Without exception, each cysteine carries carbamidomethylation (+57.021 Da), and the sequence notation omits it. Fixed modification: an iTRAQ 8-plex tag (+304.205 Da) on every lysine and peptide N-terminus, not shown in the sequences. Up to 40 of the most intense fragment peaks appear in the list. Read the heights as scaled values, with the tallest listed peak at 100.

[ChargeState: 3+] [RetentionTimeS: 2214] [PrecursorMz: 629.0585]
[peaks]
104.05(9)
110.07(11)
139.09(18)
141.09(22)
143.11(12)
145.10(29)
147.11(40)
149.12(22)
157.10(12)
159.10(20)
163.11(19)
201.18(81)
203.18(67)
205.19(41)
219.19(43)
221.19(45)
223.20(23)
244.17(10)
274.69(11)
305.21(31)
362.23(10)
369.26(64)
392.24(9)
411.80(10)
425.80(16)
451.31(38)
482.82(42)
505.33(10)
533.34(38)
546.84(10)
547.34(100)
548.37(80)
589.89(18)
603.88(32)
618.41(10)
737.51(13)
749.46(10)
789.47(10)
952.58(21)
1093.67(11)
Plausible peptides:
1. KINELMPK, probability 0.99
Formula: C64[13C]21H149N20[15N]3O21S; Error: -5.2 ppm; Intensity explained: 40%; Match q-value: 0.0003; Measured neutral mass: 1884.154 Da; Order not shown by the fragments: none
Peak assignments: 104.05: imm. M, 274.69: y2 2+, 305.21: whole tag, 369.26: b1 2+, 425.80: b2 2+, 451.31: y1, 482.82: b3 2+, 547.34: b4 2+, 548.37: y2, 603.88: b5 2+, 737.51: b1, 1093.67: b4

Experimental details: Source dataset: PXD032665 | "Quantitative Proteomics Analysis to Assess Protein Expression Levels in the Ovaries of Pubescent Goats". organism=Capra hircus. Ovarian proteins extracted, trypsin digested, iTRAQ labelled and pooled; Easy-nLC 1200 C18 nano-LC (60 min gradient) coupled to Orbitrap Exploris 480, nano-ESI positive, data-dependent acquisition with HCD. Sample conditions: strain: Anhui white goat; material: ovary; itraq mix: prepubertal and pubertal ovaries. Proteins were proteolysed with trypsin.